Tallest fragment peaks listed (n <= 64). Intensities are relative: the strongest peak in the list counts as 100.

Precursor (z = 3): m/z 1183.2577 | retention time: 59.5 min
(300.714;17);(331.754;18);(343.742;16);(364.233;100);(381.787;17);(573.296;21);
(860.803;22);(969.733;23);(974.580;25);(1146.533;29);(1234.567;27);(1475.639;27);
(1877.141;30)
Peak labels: y4 (573.30) | y9 (1146.53) | y12 +NQS (1475.64) | b3 +ILH (364.23) | b8 (974.58)
Plausible peptides: {"ILHIQQQLAGEQVALSDEVNQSEQTTNFHNR": 0.60}
Precursor neutral mass: 3546.751 Da

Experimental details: Conditions of this sample: organism: Bacillus sp. The proteins had been digested by trypsin.